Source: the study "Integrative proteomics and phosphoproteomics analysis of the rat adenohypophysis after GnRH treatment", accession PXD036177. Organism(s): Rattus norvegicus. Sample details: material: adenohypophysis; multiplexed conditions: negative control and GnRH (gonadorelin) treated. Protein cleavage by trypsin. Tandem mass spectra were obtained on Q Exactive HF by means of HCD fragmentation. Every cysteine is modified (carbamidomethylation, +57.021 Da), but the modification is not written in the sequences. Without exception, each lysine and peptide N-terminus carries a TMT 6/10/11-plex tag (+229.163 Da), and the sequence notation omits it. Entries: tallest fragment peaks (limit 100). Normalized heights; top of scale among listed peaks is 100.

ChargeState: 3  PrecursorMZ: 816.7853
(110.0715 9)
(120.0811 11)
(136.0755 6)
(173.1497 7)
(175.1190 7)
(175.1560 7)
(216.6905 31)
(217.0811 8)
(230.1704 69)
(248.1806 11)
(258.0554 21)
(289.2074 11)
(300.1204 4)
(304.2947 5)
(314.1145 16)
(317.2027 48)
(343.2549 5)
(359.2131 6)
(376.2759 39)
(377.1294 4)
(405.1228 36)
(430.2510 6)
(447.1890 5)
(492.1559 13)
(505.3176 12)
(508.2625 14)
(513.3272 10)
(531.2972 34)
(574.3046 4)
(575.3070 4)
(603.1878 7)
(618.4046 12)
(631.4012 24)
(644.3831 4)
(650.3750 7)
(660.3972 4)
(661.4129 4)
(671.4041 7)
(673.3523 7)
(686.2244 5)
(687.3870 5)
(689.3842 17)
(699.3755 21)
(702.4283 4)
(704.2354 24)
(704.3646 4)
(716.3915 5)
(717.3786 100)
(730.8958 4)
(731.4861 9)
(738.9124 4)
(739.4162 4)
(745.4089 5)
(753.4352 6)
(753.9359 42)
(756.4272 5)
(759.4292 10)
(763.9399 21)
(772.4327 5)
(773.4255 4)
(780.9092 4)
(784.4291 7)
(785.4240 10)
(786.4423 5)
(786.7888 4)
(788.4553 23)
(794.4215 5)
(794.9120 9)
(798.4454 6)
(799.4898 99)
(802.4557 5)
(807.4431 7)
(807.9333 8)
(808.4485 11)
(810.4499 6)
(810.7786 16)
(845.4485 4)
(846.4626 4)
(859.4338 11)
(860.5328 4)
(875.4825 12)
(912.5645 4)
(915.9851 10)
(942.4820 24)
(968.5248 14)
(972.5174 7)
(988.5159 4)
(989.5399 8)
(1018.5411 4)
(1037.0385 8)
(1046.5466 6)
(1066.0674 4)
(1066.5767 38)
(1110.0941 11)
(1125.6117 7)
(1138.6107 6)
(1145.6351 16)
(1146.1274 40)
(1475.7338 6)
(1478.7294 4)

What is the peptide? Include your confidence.
SPVWGADKCEELLEK
Posterior probability: 0.99

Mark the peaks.
tag ion at 230.1704, a(1) at 289.2074, b(1) at 317.2027, y(1) at 376.2759, y(2) at 505.3176, b(3) at 513.3272, y(7)^2 at 575.3070, y(3) at 618.4046, b(8)^2 at 650.3750, int(ADKC) at 704.3646, y(4) at 731.4861, y(8)-17^2 at 745.4089, y(8)^2 at 753.9359, b(5) at 756.4272, b(10)^2 at 794.9120, y(9)-18^2 at 802.4557, prec-18^3 at 810.7786, b(11)^2 at 859.4338, y(5) at 860.5328, y(11)^2 at 875.4825, b(12)^2 at 915.9851, b(7) at 942.4820, y(12)^2 at 968.5248, b(13)^2 at 972.5174, b(14)^2 at 1037.0385, y(14)^2 at 1066.5767

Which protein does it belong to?
Core histone macro-H2A.1 (Macroh2a1, Q02874), residues 274 to 288.

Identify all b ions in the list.
b1, b3, b5, b7, b8, b10, b11, b12, b13 and b14.

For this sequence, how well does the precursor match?
The calculated m/z comes out at 816.7852, for an error of +0.1 ppm.

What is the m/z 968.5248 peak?
The peak at m/z 968.5248 is y(12)^2: the last 12 residues (WGADKCEELLEK), charge 2+.